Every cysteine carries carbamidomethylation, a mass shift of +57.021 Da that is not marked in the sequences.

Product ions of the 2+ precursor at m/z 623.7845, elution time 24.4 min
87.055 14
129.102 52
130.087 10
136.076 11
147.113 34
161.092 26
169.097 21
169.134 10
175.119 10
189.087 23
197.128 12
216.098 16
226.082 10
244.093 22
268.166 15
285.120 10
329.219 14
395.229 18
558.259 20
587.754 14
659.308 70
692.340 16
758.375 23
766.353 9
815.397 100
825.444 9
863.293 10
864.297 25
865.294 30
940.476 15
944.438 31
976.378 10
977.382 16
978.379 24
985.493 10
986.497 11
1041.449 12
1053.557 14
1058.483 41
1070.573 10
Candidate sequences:
* TSNEGVTM(diox)TFK | 0.90
Molecular formula: C51H83N13O21S; Monoisotopic mass: 1245.5547 Da; Mass error: -0.2 ppm; Explained intensity: 63%; Bonds covered: 8 of 10; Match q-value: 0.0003; Precursor neutral mass: 1245.554 Da
Labelled peaks:
mz,ion
87.055,N immonium
129.102,y1-H2O
130.087,y1-NH3
147.113,y1
161.092,a2
189.087,b2
216.098,NE-CO internal
226.082,NE-H2O internal
244.093,NE internal
285.120,b3-H2O
395.229,y3
558.259,y4
659.308,y5
758.375,y6
815.397,y7
944.438,y8
1041.449,y9-NH3
1058.483,y9

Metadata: Sample organism: Prevotella intermedia ATCC 25611 = DSM 20706. Recorded for this sample: strain: ATCC 25611. The peptides come from proteins digested with trypsin. Mass spectrometer: Orbitrap Fusion Lumos.